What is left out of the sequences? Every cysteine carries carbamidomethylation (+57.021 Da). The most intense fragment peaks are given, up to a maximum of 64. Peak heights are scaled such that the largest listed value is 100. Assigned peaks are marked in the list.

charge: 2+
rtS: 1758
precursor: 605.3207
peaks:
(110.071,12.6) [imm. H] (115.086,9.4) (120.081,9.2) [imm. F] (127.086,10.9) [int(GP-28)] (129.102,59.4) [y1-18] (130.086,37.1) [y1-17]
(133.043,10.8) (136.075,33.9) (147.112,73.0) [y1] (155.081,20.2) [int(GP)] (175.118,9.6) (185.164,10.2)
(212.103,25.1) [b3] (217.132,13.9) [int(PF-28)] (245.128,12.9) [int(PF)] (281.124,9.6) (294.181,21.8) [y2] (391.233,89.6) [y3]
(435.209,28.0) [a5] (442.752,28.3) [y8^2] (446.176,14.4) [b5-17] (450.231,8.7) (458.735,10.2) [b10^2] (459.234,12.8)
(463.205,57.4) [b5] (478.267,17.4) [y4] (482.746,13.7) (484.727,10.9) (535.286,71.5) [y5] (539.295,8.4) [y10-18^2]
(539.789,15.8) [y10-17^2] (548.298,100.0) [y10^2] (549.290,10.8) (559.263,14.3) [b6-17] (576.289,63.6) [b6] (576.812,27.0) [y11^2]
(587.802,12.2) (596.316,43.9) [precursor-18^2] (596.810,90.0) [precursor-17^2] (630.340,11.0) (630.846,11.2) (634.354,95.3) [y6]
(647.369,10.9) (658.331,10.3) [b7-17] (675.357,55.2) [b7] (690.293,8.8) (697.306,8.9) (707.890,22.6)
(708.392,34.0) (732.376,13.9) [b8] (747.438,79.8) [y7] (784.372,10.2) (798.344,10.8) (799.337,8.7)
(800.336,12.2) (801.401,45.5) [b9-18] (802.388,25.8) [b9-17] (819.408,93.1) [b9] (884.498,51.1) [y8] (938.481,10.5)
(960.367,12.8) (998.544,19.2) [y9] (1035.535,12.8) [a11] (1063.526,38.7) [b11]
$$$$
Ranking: {"GGPNHIVGSPFK": 0.99}
Modifications: none; Chemical formula: C55H84N16O15; Mass error: -2.8 ppm; Intensity explained: 82%; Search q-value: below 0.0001; Species: Homo sapiens; Precursor neutral mass: 1208.627 Da

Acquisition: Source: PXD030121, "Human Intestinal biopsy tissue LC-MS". The biological material was derived from Homo sapiens. Sample conditions: material: colon biopsy tissue; clinical group: severe ulcerative colitis; treatment: none (no infliximab history). The peptides come from proteins digested with trypsin. Spectra were recorded on Orbitrap Exploris 480 using HCD fragmentation.